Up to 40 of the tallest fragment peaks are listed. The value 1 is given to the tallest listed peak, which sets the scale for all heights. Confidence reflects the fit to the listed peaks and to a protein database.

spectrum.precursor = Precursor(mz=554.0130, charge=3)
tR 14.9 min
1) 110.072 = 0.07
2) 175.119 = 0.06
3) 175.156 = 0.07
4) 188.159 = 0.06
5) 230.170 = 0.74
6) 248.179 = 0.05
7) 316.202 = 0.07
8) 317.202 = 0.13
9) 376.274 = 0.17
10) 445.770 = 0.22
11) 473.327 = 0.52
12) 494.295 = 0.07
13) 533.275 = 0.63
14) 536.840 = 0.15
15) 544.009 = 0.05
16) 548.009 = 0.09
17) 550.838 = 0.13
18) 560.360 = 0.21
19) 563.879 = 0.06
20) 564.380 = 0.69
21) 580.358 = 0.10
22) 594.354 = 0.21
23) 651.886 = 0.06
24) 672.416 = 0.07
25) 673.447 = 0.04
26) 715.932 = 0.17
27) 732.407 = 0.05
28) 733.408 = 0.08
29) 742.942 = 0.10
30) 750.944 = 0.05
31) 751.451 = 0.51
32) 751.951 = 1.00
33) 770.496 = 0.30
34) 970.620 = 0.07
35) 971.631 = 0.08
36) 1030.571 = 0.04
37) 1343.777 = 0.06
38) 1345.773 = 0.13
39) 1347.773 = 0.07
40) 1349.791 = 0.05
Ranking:
1. [+229.1629]-STDK[+229.1629]PLSPK[+229.1629] (very strong)
Mods: a TMT 6/10/11-plex tag on the N-terminus, a TMT 6/10/11-plex tag on K4 and a TMT 6/10/11-plex tag on K9 | Molecular formula: C66[13C]12H133N14[15N]3O21 | Calculated monoisotopic mass: 1659.0176 Da | Mass error: -0.2 ppm | Cleavages seen: 7 of 8 | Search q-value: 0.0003 | Neutral mass: 1659.017 Da | Residues whose order the peaks leave open: T2-D3
Matched peaks: 376.27 [y1] | 473.33 [y2] | 560.36 [y3] | 673.45 [y4] | 770.50 [y5] | 564.38 [y6++] | 672.42 [y8++] | 317.20 [b1] | 533.28 [b3] | 445.77 [b4++] | 494.30 [b5++] | 550.84 [b6++] | 594.35 [b7++] | 548.01 [precursor-H2O+++] | 230.17 [tag ion]

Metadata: The origin of the sample is Gallus gallus. Recorded for this sample: strain: specific-pathogen-free chicken; material: bursa of Fabricius; fraction: 8. Proteins were digested with trypsin. Fragment spectra were generated by HCD and measured on Q Exactive Plus.